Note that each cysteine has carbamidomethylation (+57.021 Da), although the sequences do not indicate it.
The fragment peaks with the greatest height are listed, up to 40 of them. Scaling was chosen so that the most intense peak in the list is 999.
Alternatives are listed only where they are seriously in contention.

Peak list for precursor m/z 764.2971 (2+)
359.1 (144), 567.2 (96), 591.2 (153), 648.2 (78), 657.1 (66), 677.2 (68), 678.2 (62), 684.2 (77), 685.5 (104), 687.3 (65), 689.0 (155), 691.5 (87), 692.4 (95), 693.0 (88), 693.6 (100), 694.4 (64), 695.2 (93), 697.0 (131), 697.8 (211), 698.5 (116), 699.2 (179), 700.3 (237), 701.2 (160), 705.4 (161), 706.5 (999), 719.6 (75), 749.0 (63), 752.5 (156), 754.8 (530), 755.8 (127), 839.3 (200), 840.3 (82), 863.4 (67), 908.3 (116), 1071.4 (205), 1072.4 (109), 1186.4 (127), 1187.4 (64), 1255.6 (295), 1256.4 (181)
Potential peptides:
* SRDYS(+79.97)GSQGGYDR, probable, 90%
Theoretical neutral mass: 1526.5787 Da
Precursor error: +0.6 ppm
Backbone bonds with an ion: 4 of 12
Organism: Mus musculus
Measured neutral mass: 1526.580 Da
Order taken from the database: S1-D3, Y4-S5, G6-S7, G9-R13
What each peak is: 359.1 is b3 | 567.2 is y5 | 591.2 is b5-H3PO4 | 648.2 is b6-H3PO4 | 689.0 is b5 | 695.2 is y6 | 754.8 is parent-H2O 2+ | 839.3 is y8 | 840.3 is y8 iso1 | 863.4 is b8-H3PO4 | 908.3 is y9-H3PO4 | 1071.4 is y10-H3PO4 | 1072.4 is y10-H3PO4 iso1 | 1186.4 is y11-H3PO4 | 1187.4 is y11-H3PO4 iso1 | 1255.6 is b12-H3PO4 | 1256.4 is b12-H3PO4 iso1

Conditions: Origin (species): Mus musculus. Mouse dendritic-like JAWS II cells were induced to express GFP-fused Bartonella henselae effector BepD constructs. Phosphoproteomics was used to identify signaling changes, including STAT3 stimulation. Tandem mass spectra were obtained on LTQ Orbitrap Elite. Fragment m/z values are accurate only to about 0.5.